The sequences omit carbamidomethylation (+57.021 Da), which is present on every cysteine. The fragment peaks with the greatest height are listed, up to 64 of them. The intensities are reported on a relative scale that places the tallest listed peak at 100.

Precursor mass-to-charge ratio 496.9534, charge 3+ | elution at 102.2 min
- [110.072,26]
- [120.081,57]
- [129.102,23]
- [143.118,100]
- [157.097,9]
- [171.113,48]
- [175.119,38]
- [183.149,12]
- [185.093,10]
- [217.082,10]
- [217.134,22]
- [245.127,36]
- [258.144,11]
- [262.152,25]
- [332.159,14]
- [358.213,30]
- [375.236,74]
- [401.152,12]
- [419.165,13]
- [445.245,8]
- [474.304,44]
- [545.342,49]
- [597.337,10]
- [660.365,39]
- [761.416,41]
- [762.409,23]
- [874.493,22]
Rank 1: GLSPFLLTDAVLSR [99%]
Mods: none
Monoisotopic mass: 1487.8348 Da
Intensity explained: 84%
From protein: Isochorismatase family protein (MXAN_2947, Q1D866)
Location: 124-137
Taxon: Myxococcus xanthus
Precursor neutral mass: 1487.838 Da
Order taken from the database: G1-L2, P4-L6
Identified fragments:
- [110.072,26] [n/a]
- [120.081,57] [imm. F]
- [129.102,23] [n/a]
- [143.118,100] [a2]
- [157.097,9] [internal-SP-CO]
- [171.113,48] [b2]
- [175.119,38] [y1]
- [183.149,12] [n/a]
- [185.093,10] [internal-SP]
- [217.082,10] [internal-TD]
- [217.134,22] [n/a]
- [245.127,36] [y2-NH3]
- [258.144,11] [b3]
- [262.152,25] [y2]
- [332.159,14] [internal-SPF]
- [358.213,30] [y3-NH3]
- [375.236,74] [y3]
- [401.152,12] [n/a]
- [419.165,13] [n/a]
- [445.245,8] [internal-LSPF]
- [474.304,44] [y4]
- [545.342,49] [y5]
- [597.337,10] [b6-H2O]
- [660.365,39] [y6]
- [761.416,41] [y7]
- [762.409,23] [n/a]
- [874.493,22] [y8]

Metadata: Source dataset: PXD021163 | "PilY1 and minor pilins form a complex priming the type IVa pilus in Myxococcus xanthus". The sample was prepared from Myxococcus xanthus DK 1622. The proteins underwent trypsin digestion. Acquired on Q Exactive.